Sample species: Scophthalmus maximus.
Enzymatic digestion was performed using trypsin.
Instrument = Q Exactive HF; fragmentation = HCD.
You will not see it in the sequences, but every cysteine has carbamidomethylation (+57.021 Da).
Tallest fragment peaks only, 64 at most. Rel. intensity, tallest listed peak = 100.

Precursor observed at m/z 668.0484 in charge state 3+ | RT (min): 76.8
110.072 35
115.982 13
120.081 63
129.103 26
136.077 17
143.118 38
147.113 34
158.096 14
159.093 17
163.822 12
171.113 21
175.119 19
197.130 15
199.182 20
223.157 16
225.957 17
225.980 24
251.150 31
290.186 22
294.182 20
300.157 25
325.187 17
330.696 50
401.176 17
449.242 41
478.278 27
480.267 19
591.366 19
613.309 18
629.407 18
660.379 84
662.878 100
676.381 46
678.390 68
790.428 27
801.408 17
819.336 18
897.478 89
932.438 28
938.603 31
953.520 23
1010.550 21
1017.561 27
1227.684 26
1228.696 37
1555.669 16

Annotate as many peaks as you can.
147.113: y1
294.182: y2
480.267: y3
676.381: y5
790.428: y6
1017.561: y8
1227.684: y10
662.878: y11^2
251.150: b2
478.278: b4
591.366: b5
678.390: b6
129.103: y1-18
660.379: b6-18
330.696: b6-18^2
223.157: a2
197.130: int(PV)
325.187: int(PLN)
110.072: Imm-H
120.081: Imm-F
159.093: Imm-W
1228.696: y10+i

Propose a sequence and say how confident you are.
HILNLSPPLNLNPVWFK [0.99]

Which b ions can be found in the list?
b2, b4, b5 and b6.

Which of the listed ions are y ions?
y1, y2, y3, y5, y6, y8, y10 and y11.

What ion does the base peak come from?
m/z 662.878 = y11^2; the last 11 residues (PPLNLNPVWFK), charge 2+.